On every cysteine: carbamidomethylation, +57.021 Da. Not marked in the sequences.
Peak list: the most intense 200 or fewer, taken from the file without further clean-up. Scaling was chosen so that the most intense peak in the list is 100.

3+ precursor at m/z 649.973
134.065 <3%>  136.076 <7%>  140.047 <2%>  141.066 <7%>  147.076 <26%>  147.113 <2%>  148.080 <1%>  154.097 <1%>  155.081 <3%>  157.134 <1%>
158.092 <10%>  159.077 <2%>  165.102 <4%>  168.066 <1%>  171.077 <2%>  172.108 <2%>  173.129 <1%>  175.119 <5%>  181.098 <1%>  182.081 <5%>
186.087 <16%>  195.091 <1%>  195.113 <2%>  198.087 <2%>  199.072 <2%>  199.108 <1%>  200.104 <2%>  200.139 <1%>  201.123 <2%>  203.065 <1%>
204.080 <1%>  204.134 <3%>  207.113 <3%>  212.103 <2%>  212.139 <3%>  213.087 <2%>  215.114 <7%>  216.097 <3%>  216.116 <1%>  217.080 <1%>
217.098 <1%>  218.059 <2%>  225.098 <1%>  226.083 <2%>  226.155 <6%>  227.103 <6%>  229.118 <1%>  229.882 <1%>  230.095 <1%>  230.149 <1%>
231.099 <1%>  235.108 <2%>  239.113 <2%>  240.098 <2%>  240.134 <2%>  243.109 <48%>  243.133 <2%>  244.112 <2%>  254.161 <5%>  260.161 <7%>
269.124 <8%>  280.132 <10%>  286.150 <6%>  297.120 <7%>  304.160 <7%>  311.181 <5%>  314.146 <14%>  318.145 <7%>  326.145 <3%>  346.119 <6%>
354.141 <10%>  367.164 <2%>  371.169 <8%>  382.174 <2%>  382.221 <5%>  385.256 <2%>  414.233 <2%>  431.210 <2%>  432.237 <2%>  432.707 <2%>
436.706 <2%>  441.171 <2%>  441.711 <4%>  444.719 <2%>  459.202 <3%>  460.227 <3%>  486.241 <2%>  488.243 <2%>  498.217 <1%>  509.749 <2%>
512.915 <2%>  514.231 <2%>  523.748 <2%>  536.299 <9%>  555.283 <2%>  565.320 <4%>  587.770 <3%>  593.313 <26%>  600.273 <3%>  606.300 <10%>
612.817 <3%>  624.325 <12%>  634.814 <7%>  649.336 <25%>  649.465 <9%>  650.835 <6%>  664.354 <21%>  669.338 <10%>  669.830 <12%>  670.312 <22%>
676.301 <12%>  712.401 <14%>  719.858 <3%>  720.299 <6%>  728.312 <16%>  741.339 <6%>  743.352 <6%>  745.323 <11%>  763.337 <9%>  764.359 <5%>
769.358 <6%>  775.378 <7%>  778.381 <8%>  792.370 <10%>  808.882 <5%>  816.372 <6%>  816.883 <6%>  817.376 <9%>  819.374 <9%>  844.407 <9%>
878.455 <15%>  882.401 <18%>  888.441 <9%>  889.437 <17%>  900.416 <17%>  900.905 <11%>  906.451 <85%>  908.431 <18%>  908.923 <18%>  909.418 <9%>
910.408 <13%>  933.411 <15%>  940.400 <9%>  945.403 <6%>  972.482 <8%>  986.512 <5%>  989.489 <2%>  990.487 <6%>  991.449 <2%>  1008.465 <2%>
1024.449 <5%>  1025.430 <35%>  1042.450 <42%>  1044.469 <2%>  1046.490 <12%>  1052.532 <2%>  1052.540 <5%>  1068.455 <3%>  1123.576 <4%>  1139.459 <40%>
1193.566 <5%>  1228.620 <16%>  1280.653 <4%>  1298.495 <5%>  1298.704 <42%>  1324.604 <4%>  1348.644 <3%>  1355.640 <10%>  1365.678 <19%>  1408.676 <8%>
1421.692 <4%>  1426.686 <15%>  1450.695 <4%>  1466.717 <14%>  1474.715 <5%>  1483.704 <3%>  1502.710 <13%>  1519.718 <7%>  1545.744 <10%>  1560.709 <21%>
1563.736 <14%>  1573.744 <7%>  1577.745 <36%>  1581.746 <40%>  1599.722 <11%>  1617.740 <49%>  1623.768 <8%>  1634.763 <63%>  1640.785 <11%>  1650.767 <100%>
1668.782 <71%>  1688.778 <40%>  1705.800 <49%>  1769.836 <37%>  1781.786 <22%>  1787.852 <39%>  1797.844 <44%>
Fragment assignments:
- y2, 280.132
- y3, 367.164
- y6, 720.299
- y8, 945.403
- y9, 1042.450
- y12, 1324.604
- y14, 1577.745
- y15, 1634.763
- y16, 1705.800
- b3, 243.109
- b4, 314.146
- b5, 371.169
- b7, 624.325
- b10, 906.451
- b13, 1228.620
- b14, 1365.678
- b15, 1466.717
- b16, 1581.746
- b17, 1668.782
- b18²⁺, 908.431
- y9-H2O, 1024.449
- y9-NH3, 1025.430
- y14-NH3, 1560.709
- y15-NH3, 1617.740
- y15-H2O²⁺, 808.882
- y16-NH3, 1688.778
- y16-H2O²⁺, 844.407
- b3-H2O, 225.098
- b3-NH3, 226.083
- b4-NH3, 297.120
- b5-NH3, 354.141
- b7-H2O, 606.300
- b10-H2O, 888.441
- b10-NH3, 889.437
- b10-H2O²⁺, 444.719
- b14-NH3, 1348.644
- b16-H2O, 1563.736
- b17-H2O, 1650.767
- b18-H2O, 1797.844
- a3, 215.114
- a4, 286.150
- a10, 878.455
- a17, 1640.785
- internal-GP, 155.081
- internal-GQ-CO, 158.092
- internal-QA-CO, 172.108
- internal-GQ, 186.087
- internal-PP, 195.113
- internal-TD-H2O, 199.072
- internal-QA, 200.104
- internal-DS, 203.065
- internal-SF-CO, 207.113
- internal-TD, 217.080
- internal-SF-H2O, 217.098
- internal-SF, 235.108
- internal-HT, 239.113
- internal-PR, 254.161
- internal-GPR, 311.181
- internal-AGPR, 382.221
- internal-HTDS, 441.171
- internal-PPQH, 460.227
- internal-PPQHTD, 676.301
- a3 iso1, 216.116
- b3 iso1, 244.112
Top hit: GGQAGPRPGQPPQHTDSFN
Estimated probability: 99%
Calculated mass: 1946.8983 Da
Bond coverage: 12 of 18
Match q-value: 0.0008
Protein: Protein transport protein SEC23 (NEMVEDRAFT_v1g187740, A7SB00)
Position in protein: 213-231

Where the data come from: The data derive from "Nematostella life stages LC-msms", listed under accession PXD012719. Organism(s): Nematostella vectensis. Proteins were subjected to digestion with trypsin. Acquisition was done on Q Exactive. The software merged each recognised isotope cluster into one peak at charge 1.